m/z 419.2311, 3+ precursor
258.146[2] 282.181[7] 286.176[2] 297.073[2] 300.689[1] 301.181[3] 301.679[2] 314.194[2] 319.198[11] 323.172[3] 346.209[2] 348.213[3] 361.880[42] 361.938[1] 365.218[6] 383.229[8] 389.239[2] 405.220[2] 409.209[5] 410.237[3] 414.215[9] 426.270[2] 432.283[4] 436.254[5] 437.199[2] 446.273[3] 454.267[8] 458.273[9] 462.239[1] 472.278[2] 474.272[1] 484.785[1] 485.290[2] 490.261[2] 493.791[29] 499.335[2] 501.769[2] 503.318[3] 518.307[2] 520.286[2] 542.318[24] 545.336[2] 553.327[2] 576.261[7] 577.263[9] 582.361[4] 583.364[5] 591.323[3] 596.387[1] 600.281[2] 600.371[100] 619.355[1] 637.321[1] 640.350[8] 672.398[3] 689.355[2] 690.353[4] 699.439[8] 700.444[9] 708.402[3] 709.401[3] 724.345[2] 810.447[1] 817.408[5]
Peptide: GDPASRPSTLVR 90%
Protein match: 3,4-dihydroxy-2-butanone 4-phosphate synthase (ribB, A0AAE6G099)
Observed mass: 1254.671 Da
Annotated peaks: 361.880 y10³⁺, 493.791 y9²⁺, 542.318 y10²⁺, 458.273 y8²⁺, 591.323 y11-NH3²⁺, 672.398 y6, 485.290 y9-H2O²⁺+i, 484.785 y9-H2O²⁺
Further peaks fit a co-eluting peptide: HVPALTAK, 2+, precursor 418.75. Ions: 319.198 y3, 432.283 y4, 503.318 y5, 518.307 b5, 600.371 y6, 619.355 b6, 699.439 y7

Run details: Taxon: Myxococcus xanthus. The sample: material: cells; treatment: biotin 100 µM and cephalexin 35 µg/ml; time: 4 h; medium: 1% CTT liquid medium; extract: streptavidin enrichment of biotinylated proteins, on-bead tryptic digest. Digestion protease: trypsin. Fragment spectra were generated by HCD and measured on Orbitrap Exploris 480.